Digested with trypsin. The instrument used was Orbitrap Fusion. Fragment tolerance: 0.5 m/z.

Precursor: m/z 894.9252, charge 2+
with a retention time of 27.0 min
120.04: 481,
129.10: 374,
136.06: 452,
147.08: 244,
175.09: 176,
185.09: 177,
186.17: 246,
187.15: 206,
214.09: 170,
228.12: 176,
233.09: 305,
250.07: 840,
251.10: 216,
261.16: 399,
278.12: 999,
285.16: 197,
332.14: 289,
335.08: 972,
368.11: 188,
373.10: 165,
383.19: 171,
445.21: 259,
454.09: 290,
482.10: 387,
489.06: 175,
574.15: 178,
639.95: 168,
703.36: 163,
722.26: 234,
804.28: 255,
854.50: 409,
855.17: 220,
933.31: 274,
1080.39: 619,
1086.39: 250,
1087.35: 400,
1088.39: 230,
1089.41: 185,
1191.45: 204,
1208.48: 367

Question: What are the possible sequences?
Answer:
  NYGFVQFETEELANK, 99%

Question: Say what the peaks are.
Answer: 147.08 y1; 261.16 y2; 332.14 y3; 445.21 y4; 574.15 y5; 703.36 y6; 804.28 y7; 933.31 y8; 1080.39 y9; 1208.48 y10; 278.12 b2; 335.08 b3; 482.10 b4; 1086.39 b9; 129.10 y1-H2O; 1191.45 y10-NH3; 250.07 a2; 454.09 a4; 120.04 imm(F); 136.06 imm(Y)